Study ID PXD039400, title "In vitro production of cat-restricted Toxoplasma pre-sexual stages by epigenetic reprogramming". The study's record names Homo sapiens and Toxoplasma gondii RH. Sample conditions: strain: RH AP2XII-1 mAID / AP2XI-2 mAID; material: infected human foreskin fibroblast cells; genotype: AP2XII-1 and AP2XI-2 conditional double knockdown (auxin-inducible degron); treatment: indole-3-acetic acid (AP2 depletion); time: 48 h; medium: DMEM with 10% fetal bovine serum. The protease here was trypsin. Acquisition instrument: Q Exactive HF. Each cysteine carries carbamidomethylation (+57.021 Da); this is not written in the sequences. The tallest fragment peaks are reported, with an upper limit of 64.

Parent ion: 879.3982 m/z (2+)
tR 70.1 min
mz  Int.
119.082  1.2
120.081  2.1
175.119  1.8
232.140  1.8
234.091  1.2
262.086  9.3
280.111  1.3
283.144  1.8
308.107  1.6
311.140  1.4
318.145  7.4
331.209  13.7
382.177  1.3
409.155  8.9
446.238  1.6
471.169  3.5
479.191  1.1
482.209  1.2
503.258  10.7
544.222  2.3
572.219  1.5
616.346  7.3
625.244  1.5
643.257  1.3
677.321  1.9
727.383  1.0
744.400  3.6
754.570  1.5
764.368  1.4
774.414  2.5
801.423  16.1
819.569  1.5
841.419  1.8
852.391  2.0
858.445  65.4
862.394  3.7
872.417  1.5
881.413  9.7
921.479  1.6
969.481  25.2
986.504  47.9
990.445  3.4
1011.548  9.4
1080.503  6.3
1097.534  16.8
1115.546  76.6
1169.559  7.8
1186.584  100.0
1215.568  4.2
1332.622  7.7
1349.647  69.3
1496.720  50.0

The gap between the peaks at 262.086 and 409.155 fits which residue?
The spacing comes out at 147.069. That corresponds to phenylalanine (F), residue mass 147.068.

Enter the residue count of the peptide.
It contains 16 residues.

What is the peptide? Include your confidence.
TCFYAEQGGQIGDVGR
Match confidence: very strong

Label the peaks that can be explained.
175.119 (y(1)); 232.140 (y(2)); 331.209 (y(3)); 446.238 (y(4)); 503.258 (y(5)); 616.346 (y(6)); 744.400 (y(7)); 801.423 (y(8)); 858.445 (y(9)); 986.504 (y(10)); 1115.546 (y(11)); 1186.584 (y(12)); 1349.647 (y(13)); 1496.720 (y(14)); 262.086 (b(2)); 409.155 (b(3)); 572.219 (b(4)); 643.257 (b(5)); 841.419 (y(9)-NH3); 969.481 (y(10)-NH3); 1097.534 (y(11)-H2O); 1169.559 (y(12)-NH3); 1332.622 (y(13)-NH3); 625.244 (b(5)-H2O); 234.091 (a(2)); 544.222 (a(4)); 280.111 (int. CF-CO); 283.144 (int. FY-CO); 308.107 (int. CF); 311.140 (int. FY); 382.177 (int. FYA); 471.169 (int. CFY); 120.081 (Imm-F)